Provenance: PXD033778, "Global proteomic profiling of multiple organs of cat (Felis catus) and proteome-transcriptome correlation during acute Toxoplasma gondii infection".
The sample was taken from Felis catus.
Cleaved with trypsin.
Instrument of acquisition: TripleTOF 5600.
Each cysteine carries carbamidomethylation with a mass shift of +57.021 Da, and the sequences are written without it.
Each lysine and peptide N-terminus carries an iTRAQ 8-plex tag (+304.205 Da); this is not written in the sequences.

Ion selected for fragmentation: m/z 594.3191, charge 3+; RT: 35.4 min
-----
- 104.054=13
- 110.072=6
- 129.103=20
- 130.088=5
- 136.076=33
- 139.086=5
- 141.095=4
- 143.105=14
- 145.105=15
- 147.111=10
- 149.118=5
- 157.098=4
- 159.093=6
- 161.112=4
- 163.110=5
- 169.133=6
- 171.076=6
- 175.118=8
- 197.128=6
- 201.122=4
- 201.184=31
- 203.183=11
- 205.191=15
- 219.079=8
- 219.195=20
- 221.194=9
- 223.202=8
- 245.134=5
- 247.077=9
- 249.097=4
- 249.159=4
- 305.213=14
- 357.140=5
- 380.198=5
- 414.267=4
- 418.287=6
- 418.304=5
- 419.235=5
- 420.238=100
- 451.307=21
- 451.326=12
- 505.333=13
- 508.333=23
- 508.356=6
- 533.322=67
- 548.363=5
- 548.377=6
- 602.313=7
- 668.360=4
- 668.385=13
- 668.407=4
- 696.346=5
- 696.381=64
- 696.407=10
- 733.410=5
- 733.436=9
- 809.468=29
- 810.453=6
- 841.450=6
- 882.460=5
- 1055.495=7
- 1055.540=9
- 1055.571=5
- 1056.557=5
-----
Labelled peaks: 451.326 y1 +K, 508.333 y2 +G, 841.450 y5 +DMS, 420.238 b1 +D, 533.322 b2 +I, 696.381 b3 +Y, 809.468 b4 +L, 1055.540 b6 +MD, 505.333 a2, 668.385 a3, 219.079 int(MS), 104.054 immonium M, 136.076 immonium Y, 305.213 intact tag
Sequence: DIYLMDMSGK (99%)
Mods: only the fixed ones | Formula: C64[13C]14H129N17[15N]2O23S2 | Explained intensity: 51% | Protein: Replication protein A subunit (RPA1, A0ABI8AJ31) | Taxon: Felis catus | Observed mass: 1779.935 Da